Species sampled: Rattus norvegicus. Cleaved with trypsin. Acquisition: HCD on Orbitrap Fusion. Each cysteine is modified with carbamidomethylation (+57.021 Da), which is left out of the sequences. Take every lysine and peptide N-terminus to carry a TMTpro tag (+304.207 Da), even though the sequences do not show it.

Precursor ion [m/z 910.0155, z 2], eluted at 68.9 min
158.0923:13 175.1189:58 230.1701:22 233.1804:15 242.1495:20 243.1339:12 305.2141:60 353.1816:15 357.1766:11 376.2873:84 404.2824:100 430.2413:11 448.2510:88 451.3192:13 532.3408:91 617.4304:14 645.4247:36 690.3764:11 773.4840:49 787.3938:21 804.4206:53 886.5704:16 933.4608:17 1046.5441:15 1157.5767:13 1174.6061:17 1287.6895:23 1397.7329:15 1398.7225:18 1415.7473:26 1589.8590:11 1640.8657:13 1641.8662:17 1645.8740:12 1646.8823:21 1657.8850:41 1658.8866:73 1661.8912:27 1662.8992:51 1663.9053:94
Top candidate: VQIQLENLESSVR
Chance of being right: 0.99
Calculated mass: 1818.0172 Da
Mass error: -0.4 ppm
Bond coverage: 9 of 12
Protein: Plexin-B1 (Plxnb1, D3ZDX5)
Species: Rattus norvegicus
Precursor neutral mass: 1818.016 Da
Annotation:
- y1 +R, 175.1189
- y4 +SSV, 448.2510
- y6 +LE, 690.3764
- y7 +N, 804.4206
- y8 +E, 933.4608
- y9 +L, 1046.5441
- y10 +Q, 1174.6061
- y11 +I, 1287.6895
- y12 +Q, 1415.7473
- b1 +V, 404.2824
- b2 +Q, 532.3408
- b3 +I, 645.4247
- b4 +Q, 773.4840
- b5 +L, 886.5704
- y1-NH3, 158.0923
- y4-H2O, 430.2413
- y7-NH3, 787.3938
- y10-NH3, 1157.5767
- y12-H2O, 1397.7329
- y12-NH3, 1398.7225
- a1, 376.2873
- a3, 617.4304
- int. QI, 242.1495
- int. LE, 243.1339
- int. LEN, 357.1766
- cleaved tag, 305.2141